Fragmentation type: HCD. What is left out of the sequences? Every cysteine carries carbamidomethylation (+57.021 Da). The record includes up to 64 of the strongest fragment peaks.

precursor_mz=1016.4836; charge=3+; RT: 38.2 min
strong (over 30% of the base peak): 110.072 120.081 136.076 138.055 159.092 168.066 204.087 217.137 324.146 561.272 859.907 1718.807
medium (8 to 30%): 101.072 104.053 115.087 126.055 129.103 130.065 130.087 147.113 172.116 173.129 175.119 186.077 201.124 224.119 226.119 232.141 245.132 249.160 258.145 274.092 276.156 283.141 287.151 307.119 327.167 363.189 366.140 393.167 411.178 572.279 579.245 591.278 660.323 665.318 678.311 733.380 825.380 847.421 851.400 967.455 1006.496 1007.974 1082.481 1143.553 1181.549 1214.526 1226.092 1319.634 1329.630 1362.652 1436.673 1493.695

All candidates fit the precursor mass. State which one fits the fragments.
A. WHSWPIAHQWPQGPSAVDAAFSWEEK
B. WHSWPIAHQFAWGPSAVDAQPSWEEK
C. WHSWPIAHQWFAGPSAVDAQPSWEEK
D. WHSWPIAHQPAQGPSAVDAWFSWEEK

The answer is A. In terms of matched b and y ions, the counts are 20 for A, 11 for B, 15 for C and 12 for D.

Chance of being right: 0.99
Fragment matches: 324.146: b2; 859.907: y16^2; 120.081: immonium F; 159.092: immonium W; 110.072: immonium H; 1718.807: y16; 129.103: y1-H2O; 226.119: PQ internal; 1493.695: y14; 411.178: b3; 1082.481: y9; 147.113: y1; 967.455: y8; 1226.092: y22^2; 1436.673: y13; 1329.630: b10; 678.311: y5; 572.279: b9^2; 1362.652: y24^2; 825.380: y6; 1181.549: y10; 393.167: b3-H2O; 130.087: y1-NH3; 1143.553: b9; 276.156: y2; 1007.974: y18-H2O^2; 101.072: immonium Q; 733.380: PIAHQW internal; 851.400: y16-NH3^2; 283.141: PQG internal; 665.318: b10^2; 258.145: y2-H2O; 591.278: y4; 579.245: b4-H2O